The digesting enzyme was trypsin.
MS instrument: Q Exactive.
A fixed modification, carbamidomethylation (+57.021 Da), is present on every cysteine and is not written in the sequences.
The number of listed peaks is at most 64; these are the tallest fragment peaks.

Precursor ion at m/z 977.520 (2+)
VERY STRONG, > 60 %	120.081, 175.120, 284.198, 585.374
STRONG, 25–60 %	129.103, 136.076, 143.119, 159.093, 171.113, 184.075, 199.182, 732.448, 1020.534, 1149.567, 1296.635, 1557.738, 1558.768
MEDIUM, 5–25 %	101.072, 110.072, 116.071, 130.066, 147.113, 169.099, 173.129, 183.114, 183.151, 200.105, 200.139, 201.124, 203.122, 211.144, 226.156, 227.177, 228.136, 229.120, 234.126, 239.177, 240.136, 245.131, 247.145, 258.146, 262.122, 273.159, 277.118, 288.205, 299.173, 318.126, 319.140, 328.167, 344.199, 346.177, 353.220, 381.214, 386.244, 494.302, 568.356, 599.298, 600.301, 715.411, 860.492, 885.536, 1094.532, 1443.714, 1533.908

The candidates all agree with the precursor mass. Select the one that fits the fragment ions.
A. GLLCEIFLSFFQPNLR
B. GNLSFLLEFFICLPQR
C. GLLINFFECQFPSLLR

Option C.

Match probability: 0.99
Fragment assignments: 175.120: y1, 288.205: y2, 585.374: y5, 732.448: y6, 860.492: y7, 1020.534: y8, 1149.567: y9, 1296.635: y10, 1443.714: y11, 1557.738: y12, 171.113: b2, 284.198: b3, 1094.532: b9, 568.356: y5-17, 715.411: y6-17, 494.302: b5-17, 143.119: a2, 173.129: internal SL-28, 183.114: internal SL-18, 199.182: internal LL-28, 200.139: internal IN-28, 201.124: internal SL, 227.177: internal LL, 228.136: internal IN, 234.126: internal NF-28, 245.131: internal FP, 262.122: internal NF, 277.118: internal FE, 101.072: imm(Q), 120.081: imm(F)